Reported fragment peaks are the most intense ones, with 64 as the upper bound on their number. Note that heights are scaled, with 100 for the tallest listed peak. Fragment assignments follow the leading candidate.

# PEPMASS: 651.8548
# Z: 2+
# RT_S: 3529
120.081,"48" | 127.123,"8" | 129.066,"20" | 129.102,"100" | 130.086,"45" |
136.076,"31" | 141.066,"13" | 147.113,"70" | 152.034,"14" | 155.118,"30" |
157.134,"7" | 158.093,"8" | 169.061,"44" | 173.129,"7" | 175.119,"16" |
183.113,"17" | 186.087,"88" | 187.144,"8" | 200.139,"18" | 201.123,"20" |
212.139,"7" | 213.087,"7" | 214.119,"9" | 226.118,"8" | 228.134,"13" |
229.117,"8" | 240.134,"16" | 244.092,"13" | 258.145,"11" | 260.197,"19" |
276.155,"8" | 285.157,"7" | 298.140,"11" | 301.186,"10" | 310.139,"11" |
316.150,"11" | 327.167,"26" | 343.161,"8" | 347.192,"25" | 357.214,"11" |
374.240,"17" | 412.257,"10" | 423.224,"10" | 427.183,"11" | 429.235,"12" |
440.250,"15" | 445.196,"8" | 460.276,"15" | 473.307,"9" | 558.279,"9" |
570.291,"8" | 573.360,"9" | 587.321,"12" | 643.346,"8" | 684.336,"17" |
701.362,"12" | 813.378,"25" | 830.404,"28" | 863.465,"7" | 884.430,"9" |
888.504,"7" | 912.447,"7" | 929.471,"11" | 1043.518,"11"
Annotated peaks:
147.11: y1
260.20: y2
374.24: y3
473.31: y4
863.47: y7
155.12: b1
212.14: b2
327.17: b3
440.25: b4
587.32: b5
701.36: b6
830.40: b7
929.47: b8
1043.52: b9
129.10: y1-18
130.09: y1-17
357.21: y3-17
310.14: b3-17
423.22: b4-17
570.29: b5-17
285.16: b5-18^2+
684.34: b6-17
813.38: b7-17
912.45: b8-17
127.12: a1
412.26: a4
643.35: prec-17^2+
200.14: NI-28 internal
201.12: DI-28 internal
214.12: VN internal
228.13: NI internal
229.12: DI internal
244.09: NE internal
343.16: NEV internal
120.08: Imm-F
Candidates, best first:
1. [+26.0157]-KGDIFNEVNIK, probability 0.90
Modifications: an acetaldehyde adduct on the N-terminus
Bonds covered: 10 of 10
Organism: Treponema denticola
Measured neutral mass: 1301.695 Da

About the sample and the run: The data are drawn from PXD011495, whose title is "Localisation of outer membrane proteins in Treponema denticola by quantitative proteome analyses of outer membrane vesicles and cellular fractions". Species: Treponema denticola ATCC 35405. Conditions of this sample: strain: ATCC 35405. The proteins had been digested by trypsin. Tandem mass spectra were obtained on Q Exactive.